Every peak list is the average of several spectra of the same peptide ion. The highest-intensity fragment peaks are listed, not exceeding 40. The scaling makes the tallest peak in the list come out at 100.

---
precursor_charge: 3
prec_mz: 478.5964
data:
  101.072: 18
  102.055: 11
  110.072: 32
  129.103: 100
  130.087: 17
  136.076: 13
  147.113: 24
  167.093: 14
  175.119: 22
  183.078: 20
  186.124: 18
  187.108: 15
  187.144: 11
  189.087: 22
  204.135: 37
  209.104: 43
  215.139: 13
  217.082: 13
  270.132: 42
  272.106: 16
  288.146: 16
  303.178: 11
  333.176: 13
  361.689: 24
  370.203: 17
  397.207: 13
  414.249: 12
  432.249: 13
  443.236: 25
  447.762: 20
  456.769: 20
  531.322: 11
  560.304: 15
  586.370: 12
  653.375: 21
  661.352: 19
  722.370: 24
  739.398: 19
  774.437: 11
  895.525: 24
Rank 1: SEKH[+57.0215]PGPLVVEGK [0.65]; alternatively SEK[+57.0215]HPGPLVVEGK [0.25]; alternatively [+57.0215]-SEKHPGPLVVEGK [0.05]
Explained peaks, taking the likeliest candidate:
102.055	Imm-E
110.072	Imm-H
129.103	y1-18
130.087	y1-17
147.113	y1
167.093	y3^2
186.124	y2-18
187.108	y2-17
189.087	a2
204.135	y2
217.082	b2
270.132	b4^2
333.176	y3
432.249	y4
443.236	b8-18^2
895.525	y9

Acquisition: Species: Escherichia coli. Fragmentation by HCD.